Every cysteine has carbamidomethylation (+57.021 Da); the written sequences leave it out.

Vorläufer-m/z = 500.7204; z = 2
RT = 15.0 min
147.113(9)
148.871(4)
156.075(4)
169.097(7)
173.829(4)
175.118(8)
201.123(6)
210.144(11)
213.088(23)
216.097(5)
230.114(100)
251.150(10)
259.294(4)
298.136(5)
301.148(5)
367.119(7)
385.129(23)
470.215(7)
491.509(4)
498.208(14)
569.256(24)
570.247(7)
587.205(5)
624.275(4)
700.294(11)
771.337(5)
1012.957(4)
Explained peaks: 169.097 -> int AP, 213.088 -> y2-NH3, 230.114 -> y2, 251.150 -> int HL, 301.148 -> y3, 367.119 -> b3-H2O, 385.129 -> b3, 470.215 -> a4, 498.208 -> b4, 569.256 -> b5, 700.294 -> b6, 771.337 -> b7
Best hit: SCHLAMAPN - very high, 99%
Formula: C40H65N13O13S2 | Monoisotopic mass: 999.4266 Da | Precursor mass error: -0.4 ppm | Share of listed intensity explained: 74% | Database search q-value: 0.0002 | From protein: Lactotransferrin (LTF, P02788) | Protein positions: 607-615 | Measured neutral mass: 999.426 Da | Termini: one end was not made by the enzyme | Residues whose order the peaks leave open: S1-H3, P8-N9

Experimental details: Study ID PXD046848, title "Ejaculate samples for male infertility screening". Source organism: Homo sapiens. Enzyme: trypsin. Measured on Q Exactive HF.